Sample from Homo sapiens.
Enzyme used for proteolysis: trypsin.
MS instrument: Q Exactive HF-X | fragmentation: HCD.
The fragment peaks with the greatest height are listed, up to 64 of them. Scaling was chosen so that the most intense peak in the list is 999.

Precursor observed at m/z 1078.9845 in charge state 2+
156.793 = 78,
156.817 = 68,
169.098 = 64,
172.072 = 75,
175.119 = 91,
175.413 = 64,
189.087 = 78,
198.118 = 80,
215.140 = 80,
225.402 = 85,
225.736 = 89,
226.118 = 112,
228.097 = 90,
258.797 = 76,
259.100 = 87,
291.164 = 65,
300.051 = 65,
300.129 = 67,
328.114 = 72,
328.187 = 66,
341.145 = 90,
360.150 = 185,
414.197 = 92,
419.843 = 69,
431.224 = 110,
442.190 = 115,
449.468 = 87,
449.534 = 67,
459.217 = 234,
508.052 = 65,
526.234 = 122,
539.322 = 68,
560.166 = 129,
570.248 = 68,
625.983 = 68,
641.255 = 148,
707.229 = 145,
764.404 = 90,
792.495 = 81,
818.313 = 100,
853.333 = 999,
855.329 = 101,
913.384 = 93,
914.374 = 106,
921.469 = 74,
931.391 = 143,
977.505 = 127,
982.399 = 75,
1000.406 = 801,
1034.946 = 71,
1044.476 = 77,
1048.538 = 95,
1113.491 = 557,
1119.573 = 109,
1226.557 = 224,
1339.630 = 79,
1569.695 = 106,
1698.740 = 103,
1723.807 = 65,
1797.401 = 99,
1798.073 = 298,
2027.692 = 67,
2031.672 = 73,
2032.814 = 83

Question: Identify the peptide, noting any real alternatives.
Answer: TSGNVEDDLIIFPDDCEFK [99%]

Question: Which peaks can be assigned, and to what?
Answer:
ion	m/z
y4+	526.23
y5+	641.26
y7+	853.33
y8+	1000.41
y9+	1113.49
y10+	1226.56
y11+	1339.63
y13+	1569.70
y14+	1698.74
b2+	189.09
b4+	360.15
b5+	459.22
b8+	818.31
b9+	931.39
b10+	1044.48
y8-H2O+	982.40
b3-H2O+	228.10
b5-NH3+	442.19
b6-H2O+	570.25
b9-H2O+	913.38
b9-NH3+	914.37
a5+	431.22
int GN	172.07
int SGN	259.10
int PDD	328.11
int PDDCE	560.17
int PDDCEF	707.23

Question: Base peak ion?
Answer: The ion at m/z 853.333 is y7+, corresponding to the last 7 residues (PDDCEFK), charge 1+.

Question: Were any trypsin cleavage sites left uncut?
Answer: There are none.

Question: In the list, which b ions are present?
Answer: b2, b4, b5, b8, b9 and b10.

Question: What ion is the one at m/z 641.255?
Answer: Assignment for m/z 641.255: y5+, i.e. the last 5 residues (DCEFK), charge 1+.